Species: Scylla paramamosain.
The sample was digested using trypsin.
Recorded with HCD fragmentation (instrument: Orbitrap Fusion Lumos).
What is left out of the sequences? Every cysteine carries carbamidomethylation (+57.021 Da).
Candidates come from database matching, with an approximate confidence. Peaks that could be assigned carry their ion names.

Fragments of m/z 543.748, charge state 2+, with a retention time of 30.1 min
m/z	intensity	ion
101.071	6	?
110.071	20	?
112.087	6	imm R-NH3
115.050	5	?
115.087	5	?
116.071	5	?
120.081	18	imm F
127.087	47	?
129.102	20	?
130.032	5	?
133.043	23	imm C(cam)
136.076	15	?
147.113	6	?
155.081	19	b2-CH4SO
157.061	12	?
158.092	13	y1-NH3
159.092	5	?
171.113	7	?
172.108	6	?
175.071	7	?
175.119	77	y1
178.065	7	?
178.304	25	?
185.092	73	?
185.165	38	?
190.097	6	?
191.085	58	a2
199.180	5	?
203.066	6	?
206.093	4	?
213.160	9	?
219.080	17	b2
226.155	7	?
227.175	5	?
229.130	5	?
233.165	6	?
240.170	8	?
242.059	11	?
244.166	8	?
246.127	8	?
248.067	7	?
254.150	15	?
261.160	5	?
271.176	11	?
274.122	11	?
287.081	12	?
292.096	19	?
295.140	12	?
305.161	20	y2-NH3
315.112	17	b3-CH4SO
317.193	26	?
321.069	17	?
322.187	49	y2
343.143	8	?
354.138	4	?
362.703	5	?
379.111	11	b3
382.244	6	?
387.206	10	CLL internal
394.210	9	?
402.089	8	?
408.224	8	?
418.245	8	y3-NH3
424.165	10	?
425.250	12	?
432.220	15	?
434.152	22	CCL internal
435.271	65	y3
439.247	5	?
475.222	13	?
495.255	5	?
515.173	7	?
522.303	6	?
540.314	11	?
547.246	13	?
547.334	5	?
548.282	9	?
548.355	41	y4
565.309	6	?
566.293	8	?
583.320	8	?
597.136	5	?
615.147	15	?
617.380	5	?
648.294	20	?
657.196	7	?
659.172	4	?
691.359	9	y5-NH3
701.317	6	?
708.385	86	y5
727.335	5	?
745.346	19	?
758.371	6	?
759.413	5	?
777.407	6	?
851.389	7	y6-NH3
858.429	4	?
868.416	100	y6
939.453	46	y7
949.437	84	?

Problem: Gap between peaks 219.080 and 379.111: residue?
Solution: The peaks are 160.031 apart, matching cysteine (C) with carbamidomethylation with residue mass 160.031.

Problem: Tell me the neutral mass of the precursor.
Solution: From (m/z − 1.00728) × 2 we get 1085.481 Da.

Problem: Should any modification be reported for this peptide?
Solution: Yes, list oxidation on M1.

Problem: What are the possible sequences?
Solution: M[Oxidation]ACCLLFR
Certainty: 0.99
Not ruled out: -